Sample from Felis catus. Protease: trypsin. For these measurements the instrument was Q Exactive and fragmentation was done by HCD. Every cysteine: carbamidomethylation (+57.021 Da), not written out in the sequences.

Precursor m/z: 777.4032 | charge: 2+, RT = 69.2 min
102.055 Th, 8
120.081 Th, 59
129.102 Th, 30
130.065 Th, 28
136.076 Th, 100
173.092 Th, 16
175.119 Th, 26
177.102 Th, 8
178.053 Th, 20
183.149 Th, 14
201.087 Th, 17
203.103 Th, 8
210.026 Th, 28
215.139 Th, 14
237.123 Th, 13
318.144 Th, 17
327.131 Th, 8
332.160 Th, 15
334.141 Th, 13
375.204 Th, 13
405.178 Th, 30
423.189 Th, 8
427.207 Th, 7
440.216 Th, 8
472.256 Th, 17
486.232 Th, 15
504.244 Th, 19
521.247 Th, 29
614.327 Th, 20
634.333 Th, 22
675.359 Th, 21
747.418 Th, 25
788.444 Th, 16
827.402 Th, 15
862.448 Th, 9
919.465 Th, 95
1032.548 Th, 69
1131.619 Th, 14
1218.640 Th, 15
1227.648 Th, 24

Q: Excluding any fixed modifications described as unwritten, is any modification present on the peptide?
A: Nope.

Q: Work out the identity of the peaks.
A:
mz,ion
175.12,y1
521.25,y5
634.33,y6
747.42,y7
862.45,y8
919.47,y9
1032.55,y10
1131.62,y11
1218.64,y12
173.09,b2
423.19,b4
318.14,b3-18
405.18,b4-18
504.24,b5-18
136.08,imm(Y)

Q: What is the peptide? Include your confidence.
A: ATYSVLGDILGSAMR (prob. 0.99)

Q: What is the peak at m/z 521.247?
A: Identity of m/z 521.247: y5 - the last 5 residues (GSAMR), charge 1+.